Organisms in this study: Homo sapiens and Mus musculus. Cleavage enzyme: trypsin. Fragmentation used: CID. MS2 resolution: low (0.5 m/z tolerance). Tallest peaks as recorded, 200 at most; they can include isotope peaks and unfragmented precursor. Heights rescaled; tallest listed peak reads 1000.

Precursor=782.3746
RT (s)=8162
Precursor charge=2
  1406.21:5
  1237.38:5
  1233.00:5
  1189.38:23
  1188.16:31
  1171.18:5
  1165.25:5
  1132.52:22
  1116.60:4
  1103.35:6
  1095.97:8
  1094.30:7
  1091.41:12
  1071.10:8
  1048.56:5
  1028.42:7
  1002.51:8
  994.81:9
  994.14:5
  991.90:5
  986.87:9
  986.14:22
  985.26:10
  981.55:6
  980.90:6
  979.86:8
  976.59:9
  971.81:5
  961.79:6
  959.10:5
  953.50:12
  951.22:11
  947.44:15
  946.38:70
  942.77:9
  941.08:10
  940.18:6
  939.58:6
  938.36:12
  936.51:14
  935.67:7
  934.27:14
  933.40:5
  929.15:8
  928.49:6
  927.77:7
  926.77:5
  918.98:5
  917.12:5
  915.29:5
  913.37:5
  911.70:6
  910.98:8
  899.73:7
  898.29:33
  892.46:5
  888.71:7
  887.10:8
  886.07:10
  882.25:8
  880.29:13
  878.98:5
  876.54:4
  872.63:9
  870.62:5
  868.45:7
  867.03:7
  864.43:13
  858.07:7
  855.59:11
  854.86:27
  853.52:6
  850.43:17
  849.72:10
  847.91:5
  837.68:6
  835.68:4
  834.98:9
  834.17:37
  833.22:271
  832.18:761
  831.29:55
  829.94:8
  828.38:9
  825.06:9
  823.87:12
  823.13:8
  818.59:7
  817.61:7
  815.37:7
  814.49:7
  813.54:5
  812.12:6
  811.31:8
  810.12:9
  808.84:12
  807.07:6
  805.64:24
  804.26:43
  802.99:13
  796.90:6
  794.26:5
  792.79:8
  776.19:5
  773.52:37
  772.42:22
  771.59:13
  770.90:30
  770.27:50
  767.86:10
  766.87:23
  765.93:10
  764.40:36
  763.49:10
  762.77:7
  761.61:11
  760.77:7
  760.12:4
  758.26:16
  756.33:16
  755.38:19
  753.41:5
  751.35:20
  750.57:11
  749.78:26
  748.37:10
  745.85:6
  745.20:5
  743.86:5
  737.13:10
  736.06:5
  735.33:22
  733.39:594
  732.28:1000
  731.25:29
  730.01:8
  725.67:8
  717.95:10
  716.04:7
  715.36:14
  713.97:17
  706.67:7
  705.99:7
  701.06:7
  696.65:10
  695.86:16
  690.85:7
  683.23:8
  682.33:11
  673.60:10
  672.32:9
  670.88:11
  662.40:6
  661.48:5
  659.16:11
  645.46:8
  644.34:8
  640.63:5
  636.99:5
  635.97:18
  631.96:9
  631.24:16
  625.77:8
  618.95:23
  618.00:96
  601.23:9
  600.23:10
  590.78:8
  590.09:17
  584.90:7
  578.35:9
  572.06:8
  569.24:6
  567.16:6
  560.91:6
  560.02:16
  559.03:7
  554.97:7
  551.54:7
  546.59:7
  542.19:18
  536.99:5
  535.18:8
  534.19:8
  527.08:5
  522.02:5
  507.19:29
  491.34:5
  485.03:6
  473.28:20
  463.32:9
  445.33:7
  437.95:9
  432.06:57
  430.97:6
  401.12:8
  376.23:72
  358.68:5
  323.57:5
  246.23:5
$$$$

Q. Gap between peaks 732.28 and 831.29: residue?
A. The gap amounts to 99.01; the matching residue is valine (V) at residue mass 99.07.

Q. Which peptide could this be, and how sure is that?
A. [+42.0106]-MEEWDVPQMK[+229.1629] (0.99)

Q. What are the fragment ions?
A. y4 (732.28); b6 (832.18); y4 isotope (733.39); b6 isotope (833.22); b4 (618.00); y1 (376.23); y6 (946.38); b3 (432.06); y5 (831.29); a6 (804.26); b9 (1188.16); y2 (507.19); b4 isotope (618.95); y7 (1132.52); y6 isotope (947.44)

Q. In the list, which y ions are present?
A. y1, y2, y4, y5, y6 and y7.